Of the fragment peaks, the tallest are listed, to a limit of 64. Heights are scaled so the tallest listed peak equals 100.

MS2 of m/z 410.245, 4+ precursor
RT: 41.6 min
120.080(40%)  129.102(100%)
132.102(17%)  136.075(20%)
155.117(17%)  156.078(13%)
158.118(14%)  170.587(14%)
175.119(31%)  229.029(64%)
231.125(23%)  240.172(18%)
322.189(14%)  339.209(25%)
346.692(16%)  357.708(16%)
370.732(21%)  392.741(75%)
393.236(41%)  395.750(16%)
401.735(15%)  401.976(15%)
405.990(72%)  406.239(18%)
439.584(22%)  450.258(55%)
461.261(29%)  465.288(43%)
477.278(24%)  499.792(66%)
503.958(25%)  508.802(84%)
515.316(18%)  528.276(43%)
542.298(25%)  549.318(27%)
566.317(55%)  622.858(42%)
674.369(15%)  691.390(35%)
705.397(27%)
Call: KKHLDSPRLGLAFR
How sure: 99%
Theoretical neutral mass: 1636.9525 Da
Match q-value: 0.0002
Organism: Homo sapiens
Measured neutral mass: 1636.951 Da
Marked peaks:
m/z 120.080: imm. F
m/z 129.102: b2²⁺
m/z 175.119: y1
m/z 240.172: b2-NH3
m/z 322.189: y2
m/z 346.692: b6-NH3²⁺
m/z 405.990: parent-NH3⁴⁺
m/z 406.239: parent-NH3⁴⁺ isotope
m/z 461.261: y12³⁺
m/z 465.288: y8²⁺
m/z 499.792: y9-H2O²⁺
m/z 503.958: y13³⁺
m/z 508.802: y9²⁺
m/z 566.317: y10²⁺
m/z 622.858: y11²⁺
m/z 691.390: y12²⁺

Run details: In terms of species, the sample is from Homo sapiens. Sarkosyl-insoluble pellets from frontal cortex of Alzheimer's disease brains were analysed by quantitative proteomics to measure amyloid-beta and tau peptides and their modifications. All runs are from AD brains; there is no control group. Conditions of this sample: material: frontal cortex; clinical group: Alzheimer's disease. Peptides were generated by digestion with Lys-N. Run on Orbitrap Eclipse, fragmented with HCD.